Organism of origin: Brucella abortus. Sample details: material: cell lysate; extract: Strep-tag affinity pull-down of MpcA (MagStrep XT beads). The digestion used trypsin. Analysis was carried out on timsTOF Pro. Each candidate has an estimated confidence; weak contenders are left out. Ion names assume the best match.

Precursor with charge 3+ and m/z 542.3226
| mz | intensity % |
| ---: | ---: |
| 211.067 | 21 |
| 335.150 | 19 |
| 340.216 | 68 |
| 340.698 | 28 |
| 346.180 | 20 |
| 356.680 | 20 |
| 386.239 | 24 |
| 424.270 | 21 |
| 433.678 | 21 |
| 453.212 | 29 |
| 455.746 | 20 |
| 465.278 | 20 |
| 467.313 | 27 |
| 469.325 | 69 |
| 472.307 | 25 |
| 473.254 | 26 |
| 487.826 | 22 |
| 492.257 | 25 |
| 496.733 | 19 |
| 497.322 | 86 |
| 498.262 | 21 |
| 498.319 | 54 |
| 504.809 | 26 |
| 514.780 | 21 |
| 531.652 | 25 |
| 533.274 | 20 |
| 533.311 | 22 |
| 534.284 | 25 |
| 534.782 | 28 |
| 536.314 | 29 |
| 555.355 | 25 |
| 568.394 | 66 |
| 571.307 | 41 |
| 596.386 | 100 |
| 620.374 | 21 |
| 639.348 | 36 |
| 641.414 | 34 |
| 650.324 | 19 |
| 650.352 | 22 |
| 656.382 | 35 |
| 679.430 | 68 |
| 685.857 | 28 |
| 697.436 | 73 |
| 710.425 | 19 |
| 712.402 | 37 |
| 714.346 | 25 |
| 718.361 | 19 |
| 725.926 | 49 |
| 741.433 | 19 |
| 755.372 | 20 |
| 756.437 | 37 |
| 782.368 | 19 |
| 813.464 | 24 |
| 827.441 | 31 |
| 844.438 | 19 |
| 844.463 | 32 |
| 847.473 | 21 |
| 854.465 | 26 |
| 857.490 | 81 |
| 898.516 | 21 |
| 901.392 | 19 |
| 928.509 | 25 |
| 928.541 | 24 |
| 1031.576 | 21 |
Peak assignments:
386.239 y4
641.414 y6
756.437 y7
857.490 y8
928.509 y9
497.322 b5
596.386 b6
697.436 b7
620.374 b12²⁺
725.926 y15-H2O²⁺
679.430 b7-H2O
340.216 b7-H2O²⁺
533.311 b11-H2O²⁺
469.325 a5
568.394 a6
536.314 prec-H2O³⁺
424.270 VRPA internal
Putative peptide: RLGAVVTATDVRPAAK
Confidence: 90%
Runners-up: none
Formula: C70H125N23O21; Monoisotopic mass: 1623.9420 Da; Mass error: +2.4 ppm; Matched intensity: 43%; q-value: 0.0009; Protein match: NAD(P) transhydrogenase subunit alpha part 1 (pntA, Q579I9); Protein's organism: Brucella abortus; Measured neutral mass: 1623.946 Da